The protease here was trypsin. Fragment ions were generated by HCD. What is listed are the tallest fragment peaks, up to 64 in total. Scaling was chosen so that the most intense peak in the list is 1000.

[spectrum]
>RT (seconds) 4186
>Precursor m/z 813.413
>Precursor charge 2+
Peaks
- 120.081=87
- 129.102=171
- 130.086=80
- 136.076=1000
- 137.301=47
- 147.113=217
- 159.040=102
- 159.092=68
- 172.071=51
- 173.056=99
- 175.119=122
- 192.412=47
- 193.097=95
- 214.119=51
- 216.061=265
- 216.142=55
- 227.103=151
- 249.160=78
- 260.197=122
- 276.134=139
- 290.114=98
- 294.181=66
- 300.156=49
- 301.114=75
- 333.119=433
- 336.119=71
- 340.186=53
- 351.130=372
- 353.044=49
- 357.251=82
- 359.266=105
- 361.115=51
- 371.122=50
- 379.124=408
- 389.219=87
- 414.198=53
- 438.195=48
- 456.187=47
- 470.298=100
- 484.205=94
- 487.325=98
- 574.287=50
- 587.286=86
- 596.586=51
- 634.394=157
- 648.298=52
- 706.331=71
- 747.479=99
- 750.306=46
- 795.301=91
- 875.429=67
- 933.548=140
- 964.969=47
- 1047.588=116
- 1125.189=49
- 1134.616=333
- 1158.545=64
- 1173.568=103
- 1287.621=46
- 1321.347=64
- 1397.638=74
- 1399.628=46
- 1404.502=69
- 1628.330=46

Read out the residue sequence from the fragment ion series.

At charge 2+, a precursor m/z of 813.413 gives a neutral mass of 1624.811 Da.

y ions in order from the C-terminus, measured from water plus a proton (19.018):
y1 147.113: +128.095 = K
y2 260.197: +113.084 = L/I
y3 359.266: +99.069 = V
y4 487.325: +128.059 = Q
y5 634.394: +147.069 = F
y6 747.479: +113.085 = L/I
y ion 933.548: +186.069 = a mass that would fit W, or A + D, or E + G
y ion 1047.588: +114.040 = N
y ion 1134.616: +87.028 = S
Spacing between the final y ion and MH+: 491.20 = a stretch that the mass alone does not identify

b ladder, read from the N-terminal end, beginning with a proton (1.007):
b1 159.040: +158.033 = D with the terminal +43.01
b2 216.061: +57.021 = G
b3 379.124: +163.063 = Y
b ion 750.306: +371.182 = a stretch that the mass alone does not identify

The complement of y 1134.616 lies 113.09 from b 379.124: L/I
The complement of y 933.548 lies 57.03 from b 750.306: G
The complement of y 747.479 lies 129.04 from b 750.306: E

[Carbamyl]-DGYISNGELFQVLK matches; calculated mass 1624.810 Da. The ladders do not distinguish L from I.

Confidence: 99%
Assigned peaks: 120.081 = Imm-F, 129.102 = y1-H2O, 130.086 = y1-NH3, 136.076 = Imm-Y, 147.113 = y1, 159.040 = b1, 172.071 = internal NG, 216.061 = b2, 260.197 = y2, 276.134 = internal FQ, 300.156 = internal GEL, 301.114 = internal NGE, 351.130 = a3, 359.266 = y3, 361.115 = b3-H2O, 379.124 = b3, 389.219 = internal LFQ, 414.198 = internal NGEL, 470.298 = y4-NH3, 487.325 = y4, 634.394 = y5, 747.479 = y6, 750.306 = b7, 933.548 = y8, 1047.588 = y9, 1134.616 = y10